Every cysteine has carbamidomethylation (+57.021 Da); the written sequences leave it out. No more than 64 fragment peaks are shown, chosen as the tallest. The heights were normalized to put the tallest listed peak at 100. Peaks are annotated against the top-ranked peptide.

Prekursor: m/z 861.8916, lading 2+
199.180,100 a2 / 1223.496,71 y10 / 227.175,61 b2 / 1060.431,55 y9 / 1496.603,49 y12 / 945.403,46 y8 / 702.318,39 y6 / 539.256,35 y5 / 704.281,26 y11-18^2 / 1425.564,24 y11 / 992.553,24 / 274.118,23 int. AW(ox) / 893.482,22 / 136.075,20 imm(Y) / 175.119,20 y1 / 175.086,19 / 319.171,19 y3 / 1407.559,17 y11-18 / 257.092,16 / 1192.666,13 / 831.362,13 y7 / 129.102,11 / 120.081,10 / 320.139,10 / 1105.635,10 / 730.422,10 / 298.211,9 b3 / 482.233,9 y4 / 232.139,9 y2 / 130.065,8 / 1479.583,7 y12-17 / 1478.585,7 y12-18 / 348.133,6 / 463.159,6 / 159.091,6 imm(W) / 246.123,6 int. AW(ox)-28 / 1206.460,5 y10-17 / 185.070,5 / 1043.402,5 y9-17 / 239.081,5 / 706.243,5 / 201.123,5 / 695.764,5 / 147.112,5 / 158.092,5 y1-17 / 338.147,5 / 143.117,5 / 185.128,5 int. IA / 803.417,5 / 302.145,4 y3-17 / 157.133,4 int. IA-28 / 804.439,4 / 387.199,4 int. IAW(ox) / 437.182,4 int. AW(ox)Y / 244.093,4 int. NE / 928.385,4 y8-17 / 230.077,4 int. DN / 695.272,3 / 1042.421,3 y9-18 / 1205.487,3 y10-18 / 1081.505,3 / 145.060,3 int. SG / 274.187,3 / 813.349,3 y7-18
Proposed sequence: LIAW(ox)YDNEYGYSGR (strong, 90%)
Modifications: oxidation on W4 | Elemental formula: C79H107N19O25 | Calculated mass: 1721.7686 Da | Matched intensity: 77% | Source protein: Glyceraldehyde-3-phosphate dehydrogenase (GapC1, Q9M7R4) | Protein positions: 349-362 | Organism: Phaeodactylum tricornutum | Neutral mass: 1721.769 Da | Residues the ladder does not order: none

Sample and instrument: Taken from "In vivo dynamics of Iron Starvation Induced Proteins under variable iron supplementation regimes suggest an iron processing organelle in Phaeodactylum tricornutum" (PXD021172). The sample was sourced from Phaeodactylum tricornutum. Cells grown in Mf medium, then 3 days iron-deficient ± 1 µM Ga(III)-DFCH; sonication with digitonin, acetone precipitation, trypsin digestion, ZipTip desalting; nanoLC C18 50 cm, 2 h gradient, Q Exactive Plus, HCD Top20 DDA. Sample conditions: material: cells. Protein cleavage by trypsin. Acquired on Q Exactive Plus.